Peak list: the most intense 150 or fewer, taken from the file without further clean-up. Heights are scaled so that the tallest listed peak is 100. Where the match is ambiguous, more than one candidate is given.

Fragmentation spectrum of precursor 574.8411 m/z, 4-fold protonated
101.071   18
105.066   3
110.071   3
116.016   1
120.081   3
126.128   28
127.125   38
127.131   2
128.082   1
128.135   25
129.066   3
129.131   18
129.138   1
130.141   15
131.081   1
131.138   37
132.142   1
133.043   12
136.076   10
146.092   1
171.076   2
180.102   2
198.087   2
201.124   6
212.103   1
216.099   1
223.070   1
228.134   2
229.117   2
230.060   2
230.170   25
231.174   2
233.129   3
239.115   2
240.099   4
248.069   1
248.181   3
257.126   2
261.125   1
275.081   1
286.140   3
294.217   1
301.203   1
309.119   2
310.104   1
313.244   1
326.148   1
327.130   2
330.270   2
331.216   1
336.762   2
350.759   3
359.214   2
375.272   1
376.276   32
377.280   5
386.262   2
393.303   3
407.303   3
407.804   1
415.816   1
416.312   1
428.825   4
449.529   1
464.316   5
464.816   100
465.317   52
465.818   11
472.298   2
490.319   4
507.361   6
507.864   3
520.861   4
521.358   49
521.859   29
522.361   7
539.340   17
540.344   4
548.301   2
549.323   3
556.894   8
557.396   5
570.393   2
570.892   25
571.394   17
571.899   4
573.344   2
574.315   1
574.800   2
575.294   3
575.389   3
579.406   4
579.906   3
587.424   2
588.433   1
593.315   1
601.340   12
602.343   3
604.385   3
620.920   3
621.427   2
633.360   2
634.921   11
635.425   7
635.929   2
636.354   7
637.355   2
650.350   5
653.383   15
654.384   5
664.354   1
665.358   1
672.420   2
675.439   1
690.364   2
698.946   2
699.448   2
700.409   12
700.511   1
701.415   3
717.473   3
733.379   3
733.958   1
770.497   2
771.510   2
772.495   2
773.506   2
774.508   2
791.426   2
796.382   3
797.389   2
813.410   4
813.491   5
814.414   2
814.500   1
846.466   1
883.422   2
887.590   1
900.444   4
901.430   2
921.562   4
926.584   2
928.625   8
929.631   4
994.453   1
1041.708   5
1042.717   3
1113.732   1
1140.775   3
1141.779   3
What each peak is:
464.816 b4 2+
465.317 b4 2+ isotope
521.358 b5 2+
127.125 reporter ion
131.138 reporter ion
376.276 y1
521.859 b5 2+ isotope
126.128 reporter ion
570.892 b6 2+
128.135 reporter ion
230.170 whole tag
101.071 imm(Q)
129.131 reporter ion
539.340 y2
571.394 b6 2+ isotope
130.141 reporter ion
653.383 y3
133.043 imm(C(cam))
465.818 b4 2+ 2nd isotope
634.921 b7 2+
136.076 imm(Y)
928.625 b4
635.425 b7 2+ isotope
636.354 y3-NH3
522.361 b5 2+ 2nd isotope
201.124 int. LD-CO
654.384 y3 isotope
377.280 y1 isotope
1041.708 b5
900.444 y5
813.410 y4
540.344 y2 isotope
929.631 b4 isotope
571.899 b6 2+ 2nd isotope
1042.717 b5 isotope
1140.775 b6
350.759 b2 2+
796.382 y4-NH3
1141.779 b6 isotope
407.303 b3 2+
797.389 y4-NH3 isotope
229.117 int. LD
637.355 y3-NH3 isotope
198.087 int. QS-H2O
698.946 b8 2+
635.929 b7 2+ 2nd isotope
231.174 whole tag isotope
883.422 y5-NH3
587.424 b1
699.448 b8 2+ isotope
814.414 y4 isotope
127.131 reporter ion
230.060 int. SC[+57.0215]-H2O
257.126 int. QQ
228.134 int. VQ
132.142 reporter ion isotope
275.081 int. C[+57.0215]N
407.804 b3 2+ isotope
216.099 int. QS
588.433 b1 isotope
700.511 b2
733.958 b9-NH3 2+
129.138 reporter ion
248.069 int. SC[+57.0215]
294.217 b1 2+
Peptide call: [+229.1629]-K[+229.1629]LLDLVQQSC[+57.0215]NYK[+229.1629]
Estimated probability: 99%
Precursor mass error: +5.4 ppm | Bond coverage: 12 of 12 | Organism: Mus musculus | Observed mass: 2295.335 Da | Residues whose order the peaks leave open: none

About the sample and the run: Sampled organism(s): Mus musculus. 4xS1m aptamer RNA affinity pulldown from cryomilled lysates, RNase A elution, reduction/alkylation, trypsin digestion, C18 desalting, TMT 6plex labelling; nano-UPLC C18 180 min gradient, Orbitrap Elite data-dependent top-15 HCD. Recorded for this sample: strain: C3H/10T1/2; material: cell lysate; extract: 4xS1m aptamer RNA pulldown, RNase A eluate. Protein digestion was performed with trypsin. Instrument used: LTQ Orbitrap Elite. Fragmentation used: HCD.